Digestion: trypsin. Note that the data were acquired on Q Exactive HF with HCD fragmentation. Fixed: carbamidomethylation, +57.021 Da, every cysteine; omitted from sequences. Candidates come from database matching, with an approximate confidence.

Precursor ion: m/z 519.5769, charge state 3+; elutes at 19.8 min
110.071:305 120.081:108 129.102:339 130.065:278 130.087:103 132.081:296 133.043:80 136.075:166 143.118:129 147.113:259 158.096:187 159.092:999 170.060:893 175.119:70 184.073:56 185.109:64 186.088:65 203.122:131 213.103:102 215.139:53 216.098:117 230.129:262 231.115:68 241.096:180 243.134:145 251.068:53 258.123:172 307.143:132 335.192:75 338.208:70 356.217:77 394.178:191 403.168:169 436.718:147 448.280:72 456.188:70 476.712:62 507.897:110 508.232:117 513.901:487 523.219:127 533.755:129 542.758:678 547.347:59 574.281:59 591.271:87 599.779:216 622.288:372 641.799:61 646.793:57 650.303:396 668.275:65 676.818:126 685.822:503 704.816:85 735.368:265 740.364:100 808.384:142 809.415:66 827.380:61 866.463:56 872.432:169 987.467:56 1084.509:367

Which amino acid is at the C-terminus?
The residue is lysine (K).

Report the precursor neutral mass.
(m/z − 1.00728) × 3 = 1555.709 Da.

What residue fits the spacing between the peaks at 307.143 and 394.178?
The separation is 87.035, consistent with serine (S) at residue mass 87.032.

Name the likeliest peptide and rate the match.
WATNPDHLVESCK
Confidence: 0.99
Also possible: none

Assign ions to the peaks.
110.071,H immonium
129.102,y1-18
130.087,y1-17
133.043,C(cam) immonium
147.113,y1
159.092,W immonium
216.098,internal-TN
230.129,a2
258.123,b2
307.143,y2
394.178,y3
403.168,b7-17^2+
436.718,y7^2+
456.188,b4-17
513.901,p-17^3+
523.219,y4
533.755,y9-18^2+
542.758,y9^2+
591.271,y10-17^2+
599.779,y10^2+
622.288,y5
650.303,y11^2+
676.818,y12-18^2+
685.822,y12^2+
735.368,y6
872.432,y7
1084.509,y9

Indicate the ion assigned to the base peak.
The ion W immonium accounts for m/z 159.092: the immonium ion of tryptophan.

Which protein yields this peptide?
Synaptophysin-like 2a (SYPL2, A0A8D2ZM44), residues 217 to 229 (other genes whose proteins hold it: 1).

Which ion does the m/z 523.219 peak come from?
At m/z 523.219: y4, corresponding to the last 4 residues (ESCK), charge 1+.

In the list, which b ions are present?
b2.